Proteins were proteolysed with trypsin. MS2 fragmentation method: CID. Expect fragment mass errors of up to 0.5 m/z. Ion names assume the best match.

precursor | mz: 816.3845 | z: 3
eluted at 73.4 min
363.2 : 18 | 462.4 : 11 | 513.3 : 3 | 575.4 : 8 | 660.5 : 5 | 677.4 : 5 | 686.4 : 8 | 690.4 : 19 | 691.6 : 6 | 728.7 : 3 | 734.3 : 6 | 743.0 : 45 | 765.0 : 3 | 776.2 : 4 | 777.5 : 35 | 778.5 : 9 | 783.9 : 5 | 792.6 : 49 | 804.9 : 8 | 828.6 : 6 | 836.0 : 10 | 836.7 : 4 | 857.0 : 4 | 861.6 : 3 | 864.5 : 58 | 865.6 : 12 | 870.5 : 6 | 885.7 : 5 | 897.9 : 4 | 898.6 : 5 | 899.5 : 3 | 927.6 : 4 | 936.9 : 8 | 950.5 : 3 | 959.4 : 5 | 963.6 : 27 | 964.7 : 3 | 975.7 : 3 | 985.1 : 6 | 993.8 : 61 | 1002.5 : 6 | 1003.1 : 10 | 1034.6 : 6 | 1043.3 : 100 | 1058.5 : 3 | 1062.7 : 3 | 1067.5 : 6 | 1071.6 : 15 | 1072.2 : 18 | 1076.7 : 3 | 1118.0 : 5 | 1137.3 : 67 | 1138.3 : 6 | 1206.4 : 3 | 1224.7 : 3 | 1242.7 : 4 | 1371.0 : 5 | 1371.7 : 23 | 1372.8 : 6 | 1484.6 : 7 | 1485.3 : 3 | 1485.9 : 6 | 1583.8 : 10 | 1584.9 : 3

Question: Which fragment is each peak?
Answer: y3 = 363.2, y4 = 462.4, b6-H2O = 513.3, y5 = 575.4, b13-H2O^2 = 677.4, b13^2 = 686.4, y6 = 690.4, y6 isotope = 691.6, b14^2 = 743.0, y7 = 777.5, y7 isotope = 778.5, b15^2 = 792.6, b16^2 = 836.0, y15^2 = 857.0, y8 = 864.5, y8 isotope = 865.6, y16^2 = 885.7, b18^2 = 936.9, y9 = 963.6, y9 isotope = 964.7, b19^2 = 993.8, y18^2 = 1002.5, b20^2 = 1043.3, b21-H2O^2 = 1062.7, b21^2 = 1071.6, y10 = 1076.7, b22^2 = 1137.3, b12 = 1242.7, b13 = 1371.7, b13 isotope = 1372.8, b15 = 1583.8, b15 isotope = 1584.9

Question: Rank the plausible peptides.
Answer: AAATESFGYNTEEIVSSDIVGMR (firm)

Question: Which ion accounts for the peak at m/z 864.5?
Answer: m/z 864.5: y8, the last 8 residues (SSDIVGMR), charge 1+.

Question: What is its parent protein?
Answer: Glyceraldehyde-3-phosphate dehydrogenase (SAMN02745229_03712, A0A1M6EF42, Butyrivibrio fibrisolvens), residues 272 to 294.

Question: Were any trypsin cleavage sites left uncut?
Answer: There are none.

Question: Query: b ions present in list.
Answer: b12, b13, b14, b15, b16, b18, b19, b20, b21 and b22.